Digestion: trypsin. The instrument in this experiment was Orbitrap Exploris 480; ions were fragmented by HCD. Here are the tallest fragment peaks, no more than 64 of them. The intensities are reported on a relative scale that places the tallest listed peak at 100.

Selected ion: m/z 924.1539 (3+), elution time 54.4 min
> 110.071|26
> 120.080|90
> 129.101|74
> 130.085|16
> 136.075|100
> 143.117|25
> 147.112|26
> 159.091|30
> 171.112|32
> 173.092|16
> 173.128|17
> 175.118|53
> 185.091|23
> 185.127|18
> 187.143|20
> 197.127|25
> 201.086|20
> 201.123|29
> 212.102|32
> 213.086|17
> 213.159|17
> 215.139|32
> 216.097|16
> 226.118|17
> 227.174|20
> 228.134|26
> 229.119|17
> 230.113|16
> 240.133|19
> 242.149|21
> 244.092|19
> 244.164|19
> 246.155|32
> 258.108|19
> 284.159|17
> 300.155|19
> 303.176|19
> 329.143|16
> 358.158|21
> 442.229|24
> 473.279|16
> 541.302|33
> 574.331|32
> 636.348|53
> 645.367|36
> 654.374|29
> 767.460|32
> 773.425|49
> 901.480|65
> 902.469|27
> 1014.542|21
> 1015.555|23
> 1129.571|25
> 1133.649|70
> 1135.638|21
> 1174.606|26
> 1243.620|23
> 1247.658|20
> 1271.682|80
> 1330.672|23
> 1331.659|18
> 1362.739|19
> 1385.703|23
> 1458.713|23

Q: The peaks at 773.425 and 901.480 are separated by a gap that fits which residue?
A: The gap amounts to 128.055; the matching residue is glutamine (Q) at residue mass 128.059.

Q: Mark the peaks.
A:
175.118 y1 +R
246.155 y2 +A
473.279 y4 +NI
574.331 y5 +T
645.367 y6 +A
773.425 y7 +Q
901.480 y8 +Q
1243.620 y11 +NDL
1330.672 y12 +S
1458.713 y14 +GA
171.112 b2 +VA
300.155 b3 +E
541.302 b5 +QL
654.374 b6 +I
767.460 b7 +L
143.117 a2
1385.703 parent(2+)
212.102 internal-TGA-H2O
216.097 internal-GAS
230.113 internal-TGA
329.143 internal-AEQ
358.158 internal-LED
442.229 internal-AEQL

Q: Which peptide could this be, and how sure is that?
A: VAEQLILEDISTGASNDLQQATNIAR (90%)

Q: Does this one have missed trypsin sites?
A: No.

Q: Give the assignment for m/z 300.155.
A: That peak, m/z 300.155, is b3: the first 3 residues (VAE), charge 1+.

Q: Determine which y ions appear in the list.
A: y1, y2, y4, y5, y6, y7, y8, y11, y12 and y14.

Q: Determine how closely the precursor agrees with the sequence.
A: Error in ppm: +9.2 (calculated m/z 924.1454).